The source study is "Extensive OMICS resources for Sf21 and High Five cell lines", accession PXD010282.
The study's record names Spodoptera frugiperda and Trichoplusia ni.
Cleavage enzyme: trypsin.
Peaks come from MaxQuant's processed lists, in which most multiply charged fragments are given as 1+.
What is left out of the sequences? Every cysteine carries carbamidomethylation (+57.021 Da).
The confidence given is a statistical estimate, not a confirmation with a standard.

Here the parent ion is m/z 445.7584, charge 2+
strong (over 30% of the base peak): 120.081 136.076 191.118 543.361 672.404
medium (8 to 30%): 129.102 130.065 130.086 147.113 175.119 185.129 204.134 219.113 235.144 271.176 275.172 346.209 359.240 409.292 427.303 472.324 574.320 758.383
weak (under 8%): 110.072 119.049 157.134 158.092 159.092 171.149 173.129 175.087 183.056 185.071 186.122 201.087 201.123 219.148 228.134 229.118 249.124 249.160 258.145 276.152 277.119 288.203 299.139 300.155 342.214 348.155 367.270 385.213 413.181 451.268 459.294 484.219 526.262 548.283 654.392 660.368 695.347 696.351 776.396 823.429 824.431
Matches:
#1 AFEAIALR (confidence 99%)
PTMs: none | Elemental formula: C41H67N11O11 | Explained intensity: 51% | Bonds covered: 6 of 7 | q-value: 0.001 | Precursor neutral mass: 889.502 Da | Order not fixed by the main ion series: A1-F2
Interpreted peaks: 120.081 [imm F] | 157.134 [int AI-CO] | 158.092 [y1-NH3] | 175.119 [y1] | 185.129 [int AI] | 191.118 [a2] | 201.087 [int EA] | 219.113 [b2] | 249.124 [int FE-CO] | 271.176 [y2-NH3] | 277.119 [int FE] | 288.203 [y2] | 342.214 [y3-NH3] | 348.155 [b3] | 359.240 [y3] | 472.324 [y4] | 543.361 [y5] | 654.392 [y6-H2O] | 672.404 [y6]